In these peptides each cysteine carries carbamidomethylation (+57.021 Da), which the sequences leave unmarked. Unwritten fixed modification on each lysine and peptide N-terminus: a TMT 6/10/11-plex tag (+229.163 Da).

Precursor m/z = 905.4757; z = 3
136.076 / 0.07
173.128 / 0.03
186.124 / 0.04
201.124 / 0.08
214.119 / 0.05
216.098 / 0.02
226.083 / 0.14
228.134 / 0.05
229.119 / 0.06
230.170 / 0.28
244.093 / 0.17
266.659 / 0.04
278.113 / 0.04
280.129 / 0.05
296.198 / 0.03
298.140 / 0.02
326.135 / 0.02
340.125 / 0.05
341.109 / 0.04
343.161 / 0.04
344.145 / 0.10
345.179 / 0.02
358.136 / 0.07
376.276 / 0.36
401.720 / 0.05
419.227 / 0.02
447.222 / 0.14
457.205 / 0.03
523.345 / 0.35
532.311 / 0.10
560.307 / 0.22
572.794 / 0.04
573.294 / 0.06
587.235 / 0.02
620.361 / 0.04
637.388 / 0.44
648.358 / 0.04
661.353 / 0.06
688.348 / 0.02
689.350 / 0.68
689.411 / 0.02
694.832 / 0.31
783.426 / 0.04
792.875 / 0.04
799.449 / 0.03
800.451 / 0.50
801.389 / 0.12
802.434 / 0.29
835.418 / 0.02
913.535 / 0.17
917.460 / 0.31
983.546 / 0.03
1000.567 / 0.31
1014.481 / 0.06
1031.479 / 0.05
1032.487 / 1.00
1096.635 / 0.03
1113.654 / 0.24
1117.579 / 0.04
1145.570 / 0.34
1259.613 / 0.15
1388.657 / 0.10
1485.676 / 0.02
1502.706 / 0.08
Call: GCIELDDLNENVLSLYNFK (0.99)
PTMs: only the fixed ones | Elemental formula: C115[13C]8H194N26[15N]2O38S | Precursor mass error: +0.5 ppm | Bond coverage: 17 of 18 | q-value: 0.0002 | Source protein: Laminin subunit alpha-3 (LAMA3, Q16787) | Species: Homo sapiens | Observed mass: 2713.405 Da
Matched peaks: 376.276 y1 | 523.345 y2 | 637.388 y3 | 800.451 y4 | 913.535 y5 | 1000.567 y6 | 1113.654 y7 | 447.222 b2 | 560.307 b3 | 689.350 b4 | 802.434 b5 | 917.460 b6 | 1032.487 b7 | 1145.570 b8 | 1259.613 b9 | 1388.657 b10 | 1502.706 b11 | 620.361 y3-NH3 | 783.426 y4-NH3 | 983.546 y6-NH3 | 1096.635 y7-NH3 | 1014.481 b7-H2O | 1485.676 b11-NH3 | 419.227 a2 | 532.311 a3 | 661.353 a4 | 1117.579 a8 | 173.128 LS-CO internal | 186.124 NV-CO internal | 201.124 LS internal | 214.119 NV internal | 216.098 NE-CO internal | 226.083 NE-H2O internal | 228.134 LN internal | 229.119 LD internal | 244.093 NE internal | 278.113 YN internal | 340.125 NEN-H2O internal | 343.161 DLN internal | 344.145 LDD internal | 358.136 NEN internal | 457.205 NENV internal | 136.076 imm. Y | 230.170 cleaved tag

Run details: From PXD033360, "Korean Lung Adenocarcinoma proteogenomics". The sample was sourced from Homo sapiens. The digesting enzyme was trypsin. Instrument used: Q Exactive. Fragmentation used: HCD.